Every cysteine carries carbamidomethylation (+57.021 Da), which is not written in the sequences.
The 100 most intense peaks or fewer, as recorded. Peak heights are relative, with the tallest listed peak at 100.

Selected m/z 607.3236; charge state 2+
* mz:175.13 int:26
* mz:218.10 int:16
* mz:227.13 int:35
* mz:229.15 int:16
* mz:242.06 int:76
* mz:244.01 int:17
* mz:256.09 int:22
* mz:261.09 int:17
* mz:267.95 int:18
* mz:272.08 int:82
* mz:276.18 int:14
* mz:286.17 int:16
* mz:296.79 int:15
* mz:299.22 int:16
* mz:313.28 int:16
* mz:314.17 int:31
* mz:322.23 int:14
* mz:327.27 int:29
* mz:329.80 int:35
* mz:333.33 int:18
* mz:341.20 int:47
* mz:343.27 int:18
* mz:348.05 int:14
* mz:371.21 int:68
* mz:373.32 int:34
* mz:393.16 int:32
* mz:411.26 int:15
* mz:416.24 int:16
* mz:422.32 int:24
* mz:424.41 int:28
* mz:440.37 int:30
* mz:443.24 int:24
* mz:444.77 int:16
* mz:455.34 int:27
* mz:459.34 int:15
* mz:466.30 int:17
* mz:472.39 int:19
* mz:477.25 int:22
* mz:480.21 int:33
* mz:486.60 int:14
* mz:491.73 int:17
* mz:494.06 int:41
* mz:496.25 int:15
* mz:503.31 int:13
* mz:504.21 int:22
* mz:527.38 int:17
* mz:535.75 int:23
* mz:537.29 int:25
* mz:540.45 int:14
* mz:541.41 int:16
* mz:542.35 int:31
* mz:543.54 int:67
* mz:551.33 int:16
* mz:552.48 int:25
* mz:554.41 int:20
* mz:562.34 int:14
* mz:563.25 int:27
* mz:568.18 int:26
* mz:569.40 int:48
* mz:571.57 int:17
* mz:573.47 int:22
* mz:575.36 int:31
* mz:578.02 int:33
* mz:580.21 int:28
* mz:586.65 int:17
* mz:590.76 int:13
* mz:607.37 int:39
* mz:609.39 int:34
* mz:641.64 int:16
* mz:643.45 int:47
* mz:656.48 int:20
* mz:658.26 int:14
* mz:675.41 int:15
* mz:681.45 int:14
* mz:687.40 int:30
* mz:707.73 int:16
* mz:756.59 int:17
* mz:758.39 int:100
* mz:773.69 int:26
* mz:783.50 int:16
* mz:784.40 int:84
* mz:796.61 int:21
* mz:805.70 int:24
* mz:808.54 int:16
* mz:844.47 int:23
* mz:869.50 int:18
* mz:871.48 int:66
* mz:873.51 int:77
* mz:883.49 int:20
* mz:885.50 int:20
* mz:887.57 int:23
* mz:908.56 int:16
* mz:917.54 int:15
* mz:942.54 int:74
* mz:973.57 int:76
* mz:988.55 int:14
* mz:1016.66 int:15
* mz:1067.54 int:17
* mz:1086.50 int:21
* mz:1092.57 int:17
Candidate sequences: {"LQVWSNDVPR": "confident, 98%"}
PTMs: none | Monoisotopic mass: 1212.6251 Da | Explained intensity: 19% | Cleavages seen: 6 of 9 | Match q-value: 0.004 | Stretches of unproven order: L1-Q2, S5-D7
Identified fragments:
ion	m/z
y2	272.08
y7	873.51
b2	242.06
b8	942.54
y3	371.21
b3	341.20
y6	687.40
y1	175.13
b4	527.38
a3	313.28

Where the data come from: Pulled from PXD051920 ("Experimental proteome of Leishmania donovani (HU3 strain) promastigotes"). Source species: Leishmania donovani. The sample: strain: HU3; material: promastigote cells; time: mid-logarithmic growth phase; medium: RPMI with 10% fetal bovine serum and hemin. Peptides were generated by digestion with trypsin. Tandem mass spectra were obtained on LTQ Orbitrap Velos. Fragment m/z values are accurate only to about 0.5.